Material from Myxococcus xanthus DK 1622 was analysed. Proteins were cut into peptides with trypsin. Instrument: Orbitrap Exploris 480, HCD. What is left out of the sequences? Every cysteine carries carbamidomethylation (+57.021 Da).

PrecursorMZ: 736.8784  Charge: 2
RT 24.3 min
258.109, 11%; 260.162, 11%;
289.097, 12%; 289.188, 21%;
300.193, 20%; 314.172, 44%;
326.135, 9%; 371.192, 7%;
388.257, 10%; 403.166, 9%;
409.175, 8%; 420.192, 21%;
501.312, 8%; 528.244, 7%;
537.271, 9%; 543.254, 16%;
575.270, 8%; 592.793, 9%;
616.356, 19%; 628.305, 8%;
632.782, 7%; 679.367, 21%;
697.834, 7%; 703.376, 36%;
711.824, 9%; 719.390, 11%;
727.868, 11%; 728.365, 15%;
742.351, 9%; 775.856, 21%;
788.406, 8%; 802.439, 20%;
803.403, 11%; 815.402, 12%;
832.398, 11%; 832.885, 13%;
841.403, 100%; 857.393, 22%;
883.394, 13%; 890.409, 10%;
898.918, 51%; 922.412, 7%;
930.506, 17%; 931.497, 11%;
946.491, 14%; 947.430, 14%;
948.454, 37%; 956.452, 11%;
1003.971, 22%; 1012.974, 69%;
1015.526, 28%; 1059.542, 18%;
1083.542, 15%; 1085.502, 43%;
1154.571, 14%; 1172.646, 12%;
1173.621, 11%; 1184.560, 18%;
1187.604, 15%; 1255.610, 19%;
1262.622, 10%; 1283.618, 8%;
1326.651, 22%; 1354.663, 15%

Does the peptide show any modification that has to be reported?
No reportable modification.

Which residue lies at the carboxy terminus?
Lysine (K).

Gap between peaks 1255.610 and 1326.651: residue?
Taking the difference yields 71.041, in agreement with alanine (A), residue mass 71.037.

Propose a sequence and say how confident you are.
1) DRGWGIGDVEVAAK | 98%

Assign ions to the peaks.
289.188,y(3)
371.192,EVAA internal
388.257,y(4)
420.192,b(8)-H2O 2+
543.254,b(10) 2+
592.793,b(11) 2+
616.356,y(6)
628.305,b(12) 2+
679.367,y(13) 2+
727.868,precursor-H2O 2+
728.365,precursor-NH3 2+
742.351,b(7)
788.406,y(8)
857.393,b(8)
956.452,b(9)
1085.502,b(10)
1184.560,b(11)
1255.610,b(12)
1326.651,b(13)

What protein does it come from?
Transporter (MXAN_6976, Q1CWY2), residues 74 to 87.

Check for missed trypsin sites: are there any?
1, namely after R2.

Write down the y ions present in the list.
y3, y4, y6, y8 and y13.